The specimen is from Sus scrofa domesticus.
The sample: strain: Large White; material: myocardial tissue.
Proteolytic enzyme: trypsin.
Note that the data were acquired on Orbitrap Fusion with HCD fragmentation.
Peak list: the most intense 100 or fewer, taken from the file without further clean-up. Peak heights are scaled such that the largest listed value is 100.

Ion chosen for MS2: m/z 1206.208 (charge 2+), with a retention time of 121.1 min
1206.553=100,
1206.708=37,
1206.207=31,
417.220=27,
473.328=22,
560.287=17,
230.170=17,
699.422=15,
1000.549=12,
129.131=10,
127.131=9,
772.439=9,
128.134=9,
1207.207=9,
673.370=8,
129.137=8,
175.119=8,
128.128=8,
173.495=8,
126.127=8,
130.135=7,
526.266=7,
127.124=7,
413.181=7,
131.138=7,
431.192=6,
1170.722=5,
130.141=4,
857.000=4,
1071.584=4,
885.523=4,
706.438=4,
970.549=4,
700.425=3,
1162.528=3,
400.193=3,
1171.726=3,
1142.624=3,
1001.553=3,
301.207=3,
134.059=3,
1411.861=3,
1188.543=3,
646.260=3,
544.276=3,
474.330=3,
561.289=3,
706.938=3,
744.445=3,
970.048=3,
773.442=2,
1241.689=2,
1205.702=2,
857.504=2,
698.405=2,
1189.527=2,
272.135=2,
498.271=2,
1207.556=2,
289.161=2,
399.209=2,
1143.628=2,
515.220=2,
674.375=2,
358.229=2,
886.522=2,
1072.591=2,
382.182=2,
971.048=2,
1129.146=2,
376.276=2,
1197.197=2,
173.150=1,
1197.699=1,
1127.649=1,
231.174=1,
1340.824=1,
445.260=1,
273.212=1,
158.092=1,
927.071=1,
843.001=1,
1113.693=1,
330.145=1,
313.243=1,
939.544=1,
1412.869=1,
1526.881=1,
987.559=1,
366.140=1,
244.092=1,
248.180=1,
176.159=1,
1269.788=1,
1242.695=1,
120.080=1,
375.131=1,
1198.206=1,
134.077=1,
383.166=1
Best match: [TMT6plex]-AGSDLVLDAAVGGK[TMT6plex]PEPK[TMT6plex]
P(correct): 0.99
PTMs: a TMT 6/10/11-plex tag on the N-terminus, a TMT 6/10/11-plex tag on K14 and a TMT 6/10/11-plex tag on K18 | Elemental formula: C99[13C]12H186N23[15N]3O32 | Precursor neutral mass: 2410.401 Da | Order not shown by the fragments: G13-K14, P15-E16
Ions assigned:
1206.708 parent++ 13C
1206.207 parent++
473.328 y2
560.287 b4
230.170 intact tag
699.422 y4
1000.549 b8
129.131 reporter
127.131 reporter
772.439 b6
128.134 reporter
1207.207 parent++ 13C2
673.370 b5
129.137 reporter
128.128 reporter
126.127 reporter
130.135 reporter
127.124 reporter
131.138 reporter
1170.722 y7
130.141 reporter
857.000 b14++
1071.584 b9
885.523 b7
706.438 y10++
970.549 b16++ 13C
700.425 y4 13C
1171.726 y7 13C
1142.624 b10
1001.553 b8 13C
301.207 b1
1411.861 y10
474.330 y2 13C
561.289 b4 13C
706.938 y10++ 13C
744.445 a6
970.048 b16++
773.442 b6 13C
1241.689 b11
857.504 b14++ 13C
1143.628 b10 13C
674.375 b5 13C
358.229 b2
886.522 b7 13C
1072.591 b9 13C
971.048 b16++ 13C2
376.276 y1
1197.197 parent-H2O++
1197.699 parent-H2O++ 13C
231.174 intact tag 13C
1340.824 y9
445.260 b3
273.212 a1
1113.693 y6
1412.869 y10 13C
1526.881 y11
1269.788 y8
1242.695 b11 13C
1198.206 parent-H2O++ 13C2